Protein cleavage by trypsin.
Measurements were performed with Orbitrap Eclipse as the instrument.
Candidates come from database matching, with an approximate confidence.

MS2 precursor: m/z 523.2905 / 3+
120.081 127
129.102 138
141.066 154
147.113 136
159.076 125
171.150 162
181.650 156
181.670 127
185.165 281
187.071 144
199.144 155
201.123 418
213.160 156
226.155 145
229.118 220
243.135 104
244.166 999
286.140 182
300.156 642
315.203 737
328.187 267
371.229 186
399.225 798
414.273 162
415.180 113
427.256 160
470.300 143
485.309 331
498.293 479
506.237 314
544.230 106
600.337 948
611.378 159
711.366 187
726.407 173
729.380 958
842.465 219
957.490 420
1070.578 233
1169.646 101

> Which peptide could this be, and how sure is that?
ADIVVLDIEDAVAPK [confident]

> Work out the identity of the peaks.
y1-H2O = 129.102, y1 = 147.113, a2 = 159.076, internal VV-CO = 171.150, internal IV-CO = 185.165, b2 = 187.071, internal VV = 199.144, internal DI-CO = 201.123, internal IV = 213.160, y2-H2O = 226.155, internal DI = 229.118, internal IE = 243.135, y2 = 244.166, internal DAV = 286.140, b3 = 300.156, y3 = 315.203, internal DIV = 328.187, a4 = 371.229, b4 = 399.225, y4 = 414.273, internal EDAV = 415.180, internal DIVV = 427.256, a5 = 470.300, y5 = 485.309, b5 = 498.293, y6 = 600.337, b6 = 611.378, y7-H2O = 711.366, b7 = 726.407, y7 = 729.380, y8 = 842.465, y9 = 957.490, y10 = 1070.578, y11 = 1169.646